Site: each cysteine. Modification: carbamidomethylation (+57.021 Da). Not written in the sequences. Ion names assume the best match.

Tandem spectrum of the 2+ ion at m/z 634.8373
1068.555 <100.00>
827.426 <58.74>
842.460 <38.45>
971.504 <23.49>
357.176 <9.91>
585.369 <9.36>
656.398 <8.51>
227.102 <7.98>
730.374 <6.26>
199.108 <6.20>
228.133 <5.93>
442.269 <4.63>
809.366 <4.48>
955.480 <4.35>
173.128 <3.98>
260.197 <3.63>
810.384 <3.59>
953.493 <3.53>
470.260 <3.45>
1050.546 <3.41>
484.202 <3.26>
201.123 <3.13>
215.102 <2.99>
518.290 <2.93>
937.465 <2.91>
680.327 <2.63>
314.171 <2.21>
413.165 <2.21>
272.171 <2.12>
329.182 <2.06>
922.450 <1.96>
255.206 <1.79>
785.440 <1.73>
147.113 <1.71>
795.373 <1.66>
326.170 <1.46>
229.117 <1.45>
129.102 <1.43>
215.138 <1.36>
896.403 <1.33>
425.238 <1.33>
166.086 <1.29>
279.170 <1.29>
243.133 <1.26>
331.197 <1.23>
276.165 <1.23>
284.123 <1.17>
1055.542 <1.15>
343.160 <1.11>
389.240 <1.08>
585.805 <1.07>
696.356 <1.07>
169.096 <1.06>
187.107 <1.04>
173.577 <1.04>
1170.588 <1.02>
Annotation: 147.113: y1 +K, 260.197: y2 +L, 389.240: y3 +E, 656.398: y6 +APV, 785.440: y7 +E, 842.460: y8 +G, 971.504: y9 +E, 1068.555: y10 +P, 201.123: b2 +VT, 129.102: y1-H2O, 953.493: y9-H2O, 1050.546: y10-H2O, 173.128: a2, 169.096: int. AP, 199.108: int. TP, 215.138: int. EL-CO, 227.102: int. PE, 229.117: int. VE, 243.133: int. EL, 284.123: int. PEG, 326.170: int. PVE, 413.165: int. PEGE, 484.202: int. PEGEA
Possible sequences:
- VTPEGEAPVELK: 99%
Elemental formula: C56H93N13O20
Monoisotopic mass: 1267.6660 Da
Mass error: -4.7 ppm
Intensity explained: 60%
Protein: UDP-N-acetylmuramoyl-tripeptide--D-alanyl-D-alanine ligase (murF, A0A857A8L3)
Protein positions: 270-281
Protein's organism: Schaalia odontolytica
Neutral mass: 1267.660 Da
Stretches of unproven order: V1-T2, A7-V9

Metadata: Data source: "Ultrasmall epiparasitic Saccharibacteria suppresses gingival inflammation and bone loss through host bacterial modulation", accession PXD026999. Biological source: Schaalia odontolytica. Sample details: material: cell wall; medium: brain heart infusion (BHI) broth; time: 24 h growth; extract: mutanolysin-released cell wall proteins. Proteins were cut into peptides with trypsin. Mass spectrometer used: Orbitrap Fusion.